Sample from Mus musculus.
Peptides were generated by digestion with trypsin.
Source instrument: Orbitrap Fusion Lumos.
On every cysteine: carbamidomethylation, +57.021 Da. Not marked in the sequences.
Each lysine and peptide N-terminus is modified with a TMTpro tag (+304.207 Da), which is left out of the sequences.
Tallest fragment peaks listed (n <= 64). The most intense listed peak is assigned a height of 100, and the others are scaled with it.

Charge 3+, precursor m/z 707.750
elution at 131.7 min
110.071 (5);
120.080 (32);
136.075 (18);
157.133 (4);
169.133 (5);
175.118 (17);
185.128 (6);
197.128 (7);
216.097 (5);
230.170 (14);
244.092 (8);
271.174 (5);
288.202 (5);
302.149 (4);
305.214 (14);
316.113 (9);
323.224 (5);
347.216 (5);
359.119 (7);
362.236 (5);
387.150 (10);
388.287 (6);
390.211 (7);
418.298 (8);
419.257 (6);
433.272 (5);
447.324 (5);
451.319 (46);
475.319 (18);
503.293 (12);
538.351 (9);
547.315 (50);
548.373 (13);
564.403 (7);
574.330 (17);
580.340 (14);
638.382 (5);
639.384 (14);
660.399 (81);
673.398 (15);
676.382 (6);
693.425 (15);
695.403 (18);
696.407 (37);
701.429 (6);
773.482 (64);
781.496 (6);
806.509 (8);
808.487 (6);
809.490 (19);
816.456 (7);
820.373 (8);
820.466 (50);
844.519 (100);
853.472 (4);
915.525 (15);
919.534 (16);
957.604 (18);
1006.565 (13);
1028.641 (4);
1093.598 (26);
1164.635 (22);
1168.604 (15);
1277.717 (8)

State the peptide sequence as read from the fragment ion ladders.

Precursor record: m/z 707.750 | charge 3+ | neutral mass 2120.228 Da.

The y ladder begins at 19.018 (water plus a proton) and is read from the C-terminus:
y1 175.118: +156.100 = R
y2 288.202: +113.084 = L/I
y4 503.293: +215.091 = tentatively N + T, or Q + S, order unknown
y5 574.330: +71.037 = A
y6 673.398: +99.068 = V
y7 820.466: +147.068 = F
y8 919.534: +99.068 = V
y9 1006.565: +87.031 = S
y10 1093.598: +87.033 = S
y11 1164.635: +71.037 = A
y12 1277.717: +113.082 = L/I
Step from the final y ion to the whole peptide (MH+): 843.52 = a stretch of undetermined residues

We read the b series from the N-terminus, starting from a proton (1.007):
b1 419.257: +418.250 = N with the terminal +304.21
b2 547.315: +128.058 = Q
b3 660.399: +113.084 = L/I
b4 773.482: +113.083 = L/I
b5 844.519: +71.037 = A
b6 957.604: +113.085 = L/I
b7 1028.641: +71.037 = A

Together the steps give NQLLALASSVFVA{215.091}LR, with each open stretch written as its mass. Each L may be isoleucine.

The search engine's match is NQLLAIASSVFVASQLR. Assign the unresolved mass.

The gap of 215.091 is SQ, calculated 215.091.
Whole peptide: calculated 2120.228 Da, measured 2120.228.

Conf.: firm, 99%
Annotation: 175.118 (y1), 288.202 (y2), 503.293 (y4), 574.330 (y5), 673.398 (y6), 820.466 (y7), 919.534 (y8), 1006.565 (y9), 1093.598 (y10), 1164.635 (y11), 1277.717 (y12), 419.257 (b1), 547.315 (b2), 660.399 (b3), 773.482 (b4), 844.519 (b5), 957.604 (b6), 1028.641 (b7), 271.174 (y2-NH3), 157.133 (LA-CO internal), 185.128 (LA internal), 216.097 (SQ internal), 120.080 (immonium F), 305.214 (intact tag)